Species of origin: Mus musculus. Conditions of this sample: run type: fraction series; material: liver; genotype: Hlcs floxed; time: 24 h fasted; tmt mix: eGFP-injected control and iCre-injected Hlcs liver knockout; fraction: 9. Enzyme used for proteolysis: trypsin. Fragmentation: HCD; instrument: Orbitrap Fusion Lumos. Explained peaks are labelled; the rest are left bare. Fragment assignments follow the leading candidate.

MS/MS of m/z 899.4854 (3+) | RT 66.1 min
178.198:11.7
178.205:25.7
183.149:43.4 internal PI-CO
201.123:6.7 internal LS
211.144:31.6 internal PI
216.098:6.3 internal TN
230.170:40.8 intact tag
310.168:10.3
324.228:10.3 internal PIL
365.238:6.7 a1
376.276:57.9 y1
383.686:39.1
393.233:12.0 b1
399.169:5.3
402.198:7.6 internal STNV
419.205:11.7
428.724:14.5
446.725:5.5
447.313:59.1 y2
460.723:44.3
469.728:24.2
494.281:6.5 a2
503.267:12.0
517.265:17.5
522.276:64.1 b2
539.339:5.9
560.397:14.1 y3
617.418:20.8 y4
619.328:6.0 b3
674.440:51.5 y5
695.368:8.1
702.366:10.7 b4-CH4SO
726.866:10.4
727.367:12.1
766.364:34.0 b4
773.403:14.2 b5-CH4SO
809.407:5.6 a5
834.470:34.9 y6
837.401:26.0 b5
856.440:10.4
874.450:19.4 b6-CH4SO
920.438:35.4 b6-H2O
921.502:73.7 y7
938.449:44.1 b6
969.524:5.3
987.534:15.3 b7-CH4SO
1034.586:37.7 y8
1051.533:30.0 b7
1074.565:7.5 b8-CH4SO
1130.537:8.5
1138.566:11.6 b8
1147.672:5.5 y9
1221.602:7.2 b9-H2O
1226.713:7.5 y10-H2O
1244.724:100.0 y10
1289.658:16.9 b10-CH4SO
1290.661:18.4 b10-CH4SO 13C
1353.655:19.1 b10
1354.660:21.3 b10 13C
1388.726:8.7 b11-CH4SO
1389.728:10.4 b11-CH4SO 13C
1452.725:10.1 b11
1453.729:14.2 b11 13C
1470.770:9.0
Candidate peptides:
1) [+229.1629]-YEPM[+15.9949]ATLSTNVPILSC[+57.0215]GGLAK[+229.1629] (near certain, 99%)
Modified residues: a TMT 6/10/11-plex tag on the N-terminus, oxidation on M4, carbamidomethylation on C16 and a TMT 6/10/11-plex tag on K21 | Formula: C113[13C]8H200N26[15N]2O36S2 | Calculated monoisotopic mass: 2695.4331 Da | Mass error: +0.5 ppm | Share of listed intensity explained: 79% | Backbone bonds with an ion: 19 of 20 | Protein match: Tyrosine aminotransferase (Tat, Q8QZR1) | Protein positions: 260-280 | Measured neutral mass: 2695.434 Da